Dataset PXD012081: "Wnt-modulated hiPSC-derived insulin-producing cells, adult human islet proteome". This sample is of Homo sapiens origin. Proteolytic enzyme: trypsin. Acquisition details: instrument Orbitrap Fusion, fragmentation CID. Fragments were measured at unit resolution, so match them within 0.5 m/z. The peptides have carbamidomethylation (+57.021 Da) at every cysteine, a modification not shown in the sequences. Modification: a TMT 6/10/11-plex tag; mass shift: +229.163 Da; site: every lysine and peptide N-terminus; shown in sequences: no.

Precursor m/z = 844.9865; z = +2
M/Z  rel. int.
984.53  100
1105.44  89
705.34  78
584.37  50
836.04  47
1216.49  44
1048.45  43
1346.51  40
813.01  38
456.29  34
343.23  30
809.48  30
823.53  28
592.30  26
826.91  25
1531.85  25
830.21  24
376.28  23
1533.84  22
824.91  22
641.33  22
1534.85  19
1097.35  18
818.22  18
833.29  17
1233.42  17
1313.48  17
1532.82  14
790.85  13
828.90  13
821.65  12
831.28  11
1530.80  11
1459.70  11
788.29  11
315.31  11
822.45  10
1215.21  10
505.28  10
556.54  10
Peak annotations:
* 315.31 = a1
* 343.23 = b1
* 376.28 = y1
* 456.29 = b2
* 505.28 = y2
* 584.37 = b3
* 592.30 = y3
* 641.33 = b4
* 705.34 = y4
* 836.04 = precursor-H2O++
* 984.53 = b7
* 1048.45 = y7
* 1105.44 = y8
* 1216.49 = y9-NH3
* 1233.42 = y9
* 1346.51 = y10
What it could be: {"LLQGPMDISEK": 0.99}
Modified residues: only the fixed ones; Chemical formula: C69[13C]8H131N15[15N]2O22S; Error: +0.0 ppm; Intensity explained: 61%; Source protein: tRNA endonuclease ANKZF1 (ANKZF1, Q9H8Y5); Position in protein: 61-71; Taxon: Homo sapiens; Precursor neutral mass: 1687.958 Da